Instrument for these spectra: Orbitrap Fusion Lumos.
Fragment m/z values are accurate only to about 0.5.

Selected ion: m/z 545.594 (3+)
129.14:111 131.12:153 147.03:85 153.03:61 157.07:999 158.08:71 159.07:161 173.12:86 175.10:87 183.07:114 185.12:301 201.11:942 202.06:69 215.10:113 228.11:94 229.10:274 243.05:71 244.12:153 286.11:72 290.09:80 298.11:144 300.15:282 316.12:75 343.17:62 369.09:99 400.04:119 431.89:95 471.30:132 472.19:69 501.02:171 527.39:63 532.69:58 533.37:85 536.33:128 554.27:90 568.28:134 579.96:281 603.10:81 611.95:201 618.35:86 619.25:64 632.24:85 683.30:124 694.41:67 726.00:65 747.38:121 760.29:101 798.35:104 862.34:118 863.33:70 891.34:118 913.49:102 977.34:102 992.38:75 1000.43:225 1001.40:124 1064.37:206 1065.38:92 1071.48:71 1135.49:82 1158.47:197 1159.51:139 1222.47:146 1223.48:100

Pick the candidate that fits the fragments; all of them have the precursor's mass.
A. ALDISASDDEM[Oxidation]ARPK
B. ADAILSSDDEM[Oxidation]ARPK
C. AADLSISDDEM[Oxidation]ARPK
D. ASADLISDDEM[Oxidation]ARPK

Candidate A. Number of matched b and y ions: 19 for A, 12 for B, 12 for C and 13 for D.

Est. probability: 99%
Explained peaks: y1+ 147.03 | y2+ 244.12 | y3++ 201.11 | y4+ 471.30 | y5+ 618.35 | y6+ 747.38 | y7+ 862.34 | y7++ 431.89 | y8+ 977.34 | y9+ 1064.37 | y9++ 532.69 | y10+ 1135.49 | y10++ 568.28 | y11+ 1222.47 | y11++ 611.95 | y13++ 726.00 | b2+ 185.12 | b3+ 300.15 | b6++ 286.11 | y1-H2O+ 129.14 | a2+ 157.07 | y7+ 13C 863.33 | y9+ 13C 1065.38 | y11+ 13C 1223.48